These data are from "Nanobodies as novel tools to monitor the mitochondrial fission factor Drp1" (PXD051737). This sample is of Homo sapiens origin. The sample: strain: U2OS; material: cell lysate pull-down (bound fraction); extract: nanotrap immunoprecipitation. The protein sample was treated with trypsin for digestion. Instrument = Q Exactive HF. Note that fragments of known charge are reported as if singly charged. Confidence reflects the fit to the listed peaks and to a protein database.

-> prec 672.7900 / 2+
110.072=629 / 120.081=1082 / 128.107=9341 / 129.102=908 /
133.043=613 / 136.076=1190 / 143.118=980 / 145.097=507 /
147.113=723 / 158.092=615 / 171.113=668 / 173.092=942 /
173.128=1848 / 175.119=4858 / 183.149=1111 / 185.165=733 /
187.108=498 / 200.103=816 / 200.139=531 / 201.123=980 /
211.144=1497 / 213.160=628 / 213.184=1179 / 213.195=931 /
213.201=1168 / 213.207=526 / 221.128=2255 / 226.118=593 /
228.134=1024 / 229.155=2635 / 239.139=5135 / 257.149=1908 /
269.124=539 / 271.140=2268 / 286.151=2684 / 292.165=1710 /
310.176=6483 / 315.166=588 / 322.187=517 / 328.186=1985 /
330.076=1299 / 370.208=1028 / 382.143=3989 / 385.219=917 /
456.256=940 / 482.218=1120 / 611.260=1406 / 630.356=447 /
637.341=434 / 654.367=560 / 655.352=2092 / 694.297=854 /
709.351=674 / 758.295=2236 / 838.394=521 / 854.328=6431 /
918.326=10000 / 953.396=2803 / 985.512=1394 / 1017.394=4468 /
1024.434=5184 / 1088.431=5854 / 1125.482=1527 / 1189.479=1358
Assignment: [+42.0106]-LTAVC[+57.0215]M[+15.9949]EC[+57.0215]FR
Probability: 0.85
Lower-ranked matches: none in contention
Mods: acetylation on the N-terminus, carbamidomethylation on C5, oxidation on M6 and carbamidomethylation on C8; Chemical formula: C55H89N15O18S3; Calculated mass: 1343.5672 Da; Precursor mass error: -1.3 ppm; Share of listed intensity explained: 66%; Bond coverage: 9 of 9; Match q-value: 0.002; Taxon: Homo sapiens; Observed mass: 1343.565 Da
Ions assigned:
mz,ion
918.326,y6
128.107,a1
310.176,b3-18
854.328,y6-64
1088.431,y8
1024.434,y8-64
239.139,b2-18
175.119,y1
1017.394,y7
953.396,y7-64
229.155,a2
758.295,y5
328.186,b3
257.149,b2
1125.482,y9-64
611.260,y4
1189.479,y9
482.218,y3
120.081,imm. F
143.118,internal AV-28
173.092,internal TA
694.297,y5-64
171.113,internal AV
158.092,y1-17
133.043,imm. C(cam)
322.187,y2
145.097,internal TA-28